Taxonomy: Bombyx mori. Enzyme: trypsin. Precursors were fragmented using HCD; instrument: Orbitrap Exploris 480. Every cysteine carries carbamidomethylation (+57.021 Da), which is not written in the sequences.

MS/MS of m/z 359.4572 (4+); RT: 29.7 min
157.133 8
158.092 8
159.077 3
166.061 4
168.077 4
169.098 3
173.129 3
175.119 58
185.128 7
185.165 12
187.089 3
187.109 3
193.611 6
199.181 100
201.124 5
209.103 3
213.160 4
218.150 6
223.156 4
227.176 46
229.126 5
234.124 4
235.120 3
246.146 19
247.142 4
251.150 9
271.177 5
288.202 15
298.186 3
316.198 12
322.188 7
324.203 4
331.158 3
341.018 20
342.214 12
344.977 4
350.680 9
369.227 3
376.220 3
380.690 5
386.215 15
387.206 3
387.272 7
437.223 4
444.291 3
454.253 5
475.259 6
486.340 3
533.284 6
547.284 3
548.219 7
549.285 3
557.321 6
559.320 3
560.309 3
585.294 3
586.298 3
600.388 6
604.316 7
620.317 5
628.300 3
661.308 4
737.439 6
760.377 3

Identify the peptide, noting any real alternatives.
ALHPAAHHNVVLR
How sure: near certain

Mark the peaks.
175.12 -> y(1), 288.20 -> y(2), 387.27 -> y(3), 486.34 -> y(4), 600.39 -> y(5), 737.44 -> y(6), 369.23 -> y(6)++, 557.32 -> y(10)++, 185.13 -> b(2), 322.19 -> b(3), 158.09 -> y(1)-NH3, 271.18 -> y(2)-NH3, 157.13 -> a(2), 628.30 -> internal-PAAHHN

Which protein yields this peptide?
Maestro heat-like repeat-containing protein family member 1 (A0A8R2LUN3), residues 788 to 800.